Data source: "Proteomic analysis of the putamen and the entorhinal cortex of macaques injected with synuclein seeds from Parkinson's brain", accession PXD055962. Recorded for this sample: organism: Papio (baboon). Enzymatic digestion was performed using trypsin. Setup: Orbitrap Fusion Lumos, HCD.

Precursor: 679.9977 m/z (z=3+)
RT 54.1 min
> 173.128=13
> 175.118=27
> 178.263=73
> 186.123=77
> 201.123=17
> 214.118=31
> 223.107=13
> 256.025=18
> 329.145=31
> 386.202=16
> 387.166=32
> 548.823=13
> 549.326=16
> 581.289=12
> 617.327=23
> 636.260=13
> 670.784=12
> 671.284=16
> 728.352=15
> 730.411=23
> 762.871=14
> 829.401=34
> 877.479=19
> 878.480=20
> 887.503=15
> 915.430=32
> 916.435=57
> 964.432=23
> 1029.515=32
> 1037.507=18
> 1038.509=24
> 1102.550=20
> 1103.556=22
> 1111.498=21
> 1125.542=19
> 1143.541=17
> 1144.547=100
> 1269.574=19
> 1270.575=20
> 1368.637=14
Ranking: {"LSNAQGVVSAFSTM[Oxidation]MSVHR": "45%", "LSNAQGVVSAFSTMM[Oxidation]SVHR": "45%"}
Labelled peaks for the leading candidate:
- 173.128: a2
- 175.118: y1
- 201.123: b2
- 386.202: b4
- 762.871: y14^2+
- 964.432: y8
- 1111.498: y9
- 1269.574: y11
- 1270.575: y11 isotope
- 1368.637: y12
Probably co-isolated: GKENQLQLSC[Carbamidomethyl]FINQEVK/3 at m/z 679.01, with b2 186.123, y5 617.327, y6 730.411, y7 877.479, y8 1037.507